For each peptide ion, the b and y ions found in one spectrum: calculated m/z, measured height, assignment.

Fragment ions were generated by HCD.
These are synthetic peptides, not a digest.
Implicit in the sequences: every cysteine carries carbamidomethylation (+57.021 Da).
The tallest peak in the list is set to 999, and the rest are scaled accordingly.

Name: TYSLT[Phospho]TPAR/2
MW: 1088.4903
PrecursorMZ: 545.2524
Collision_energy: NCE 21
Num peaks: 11
175.119 30 y1
265.118 390 b2
343.209 110 y3
352.150 90 b3
413.197 90 y7(2+)
465.234 30 b4
494.729 40 y8(2+)
625.271 230 y5
738.355 130 y6
825.387 999 y7
988.450 20 y8

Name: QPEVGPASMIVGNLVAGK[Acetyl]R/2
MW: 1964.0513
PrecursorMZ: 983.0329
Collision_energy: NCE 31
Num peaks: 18
175.119 100 y1
355.161 100 b3
402.246 220 y3
473.283 330 y4
511.251 60 b5
572.352 270 y5
685.436 90 y6
756.422 60 y15(2+)
856.500 879 y8
955.568 799 y9
1068.652 619 y10
1199.693 450 y11
1286.725 559 y12
1357.762 100 y13
1454.815 689 y14
1511.836 999 y15
1610.905 200 y16
1739.947 100 y17

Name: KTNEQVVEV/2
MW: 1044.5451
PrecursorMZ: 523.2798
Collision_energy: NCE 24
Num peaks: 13
118.086 230 y1
247.129 270 y2
301.151 20 b5(2+)
346.197 90 y3
350.685 110 b6(2+)
400.219 150 b7(2+)
445.266 10 y4
464.740 120 b8(2+)
473.235 20 b4
601.294 120 b5
700.362 589 b6
799.431 999 b7
928.473 559 b8

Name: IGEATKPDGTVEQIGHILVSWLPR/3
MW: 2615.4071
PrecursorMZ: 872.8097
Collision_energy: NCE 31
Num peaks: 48
171.113 120 b2
175.119 80 y1
272.172 213 y2
300.155 186 b3
371.193 133 b4
385.256 93 y3
472.240 120 b5
560.835 133 y9(2+)
571.335 80 y4
589.346 67 y10(2+)
599.801 40 b12(2+)
600.335 146 b6
645.888 27 y11(2+)
658.367 333 y5
663.830 53 b13(2+)
709.917 13 y12(2+)
757.436 280 y6
774.438 67 y13(2+)
812.415 80 b8
817.413 266 b16(2+)
823.972 40 y14(2+)
870.520 733 y7
873.955 93 b17(2+)
903.007 146 y16(2+)
930.497 67 b18(2+)
960.521 80 y17(2+)
970.484 53 b10
980.031 40 b19(2+)
983.604 386 y8
1009.047 999 y18(2+)
1023.547 27 b20(2+)
1069.552 67 b11
1073.094 146 y19(2+)
1116.587 13 b21(2+)
1120.663 160 y9
1123.618 93 y20(2+)
1159.137 40 y21(2+)
1177.684 466 y10
1198.595 93 b12
1252.169 13 y23(2+)
1290.768 133 y11
1326.654 80 b13
1418.827 67 y12
1439.738 53 b14
1496.759 80 b15
1547.869 67 y13
1746.902 27 b17
1747.985 13 y15

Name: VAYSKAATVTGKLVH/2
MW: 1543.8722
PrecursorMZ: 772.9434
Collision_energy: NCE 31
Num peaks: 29
156.077 999 y1
171.113 110 b2
255.145 320 y2
334.176 110 b3
368.229 100 y3
421.208 120 b4
549.303 80 b5
553.346 110 y5
562.843 90 y11(2+)
606.359 140 y12(2+)
620.340 220 b6
645.874 170 b13(2+)
654.393 240 y6
687.891 270 y13(2+)
691.377 180 b7
695.409 90 b14(2+)
723.409 100 y14(2+)
753.462 110 y7
792.425 70 b8
854.509 230 y8
891.493 110 b9
925.547 320 y9
992.541 30 b10
996.584 470 y10
1124.679 90 y11
1177.658 70 b12
1211.711 110 y12
1290.742 160 b13
1389.810 320 b14

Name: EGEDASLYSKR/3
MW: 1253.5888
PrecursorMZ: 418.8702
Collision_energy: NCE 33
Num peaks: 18
175.119 200 y1
187.071 190 b2
195.627 30 y3(2+)
277.158 210 y4(2+)
303.214 70 y2
316.114 10 b3
333.700 210 y5(2+)
377.216 390 y6(2+)
390.246 549 y3
412.735 240 y7(2+)
470.248 190 y8(2+)
534.770 20 y9(2+)
553.309 999 y4
563.280 50 y10(2+)
666.393 250 y5
753.425 220 y6
824.462 40 y7
939.489 30 y8